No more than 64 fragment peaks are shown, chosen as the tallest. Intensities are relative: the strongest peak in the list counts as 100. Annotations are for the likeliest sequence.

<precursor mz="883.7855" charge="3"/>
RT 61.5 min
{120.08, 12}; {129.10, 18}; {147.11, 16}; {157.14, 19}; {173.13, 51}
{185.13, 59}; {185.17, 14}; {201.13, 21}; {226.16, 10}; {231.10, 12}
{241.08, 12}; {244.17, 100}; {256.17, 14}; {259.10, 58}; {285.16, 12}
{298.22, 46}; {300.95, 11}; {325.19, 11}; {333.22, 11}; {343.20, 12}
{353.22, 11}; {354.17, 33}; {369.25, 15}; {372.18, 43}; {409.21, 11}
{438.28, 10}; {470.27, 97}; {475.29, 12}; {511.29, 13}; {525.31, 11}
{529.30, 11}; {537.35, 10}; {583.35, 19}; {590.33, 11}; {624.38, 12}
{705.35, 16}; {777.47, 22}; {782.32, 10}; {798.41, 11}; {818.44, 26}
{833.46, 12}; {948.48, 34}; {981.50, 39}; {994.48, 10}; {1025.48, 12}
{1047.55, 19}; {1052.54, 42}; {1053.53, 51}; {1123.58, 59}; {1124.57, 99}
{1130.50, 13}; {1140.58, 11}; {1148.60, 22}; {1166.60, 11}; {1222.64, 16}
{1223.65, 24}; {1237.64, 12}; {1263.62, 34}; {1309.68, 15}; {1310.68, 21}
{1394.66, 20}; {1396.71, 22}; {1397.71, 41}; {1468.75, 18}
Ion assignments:
  147.11 y1
  244.17 y2
  1025.48 y9
  1237.64 y11
  201.13 b2
  129.10 y1-18
  226.16 y2-18
  173.13 a2
  285.16 internal-NGL
  354.17 internal-LEE-18
  372.18 internal-LEE
  120.08 immonium F
Sequences that fit:
1) TVNGLEEIEEGQLLVN[Ammonia-loss]GFDLHDPK: 0.35

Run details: Experimental condition: material: bacterial cells; medium: meat simulation medium; time: exponential growth phase. Proteolytic enzyme: trypsin. Fragmentation: HCD; instrument: Q Exactive HF-X.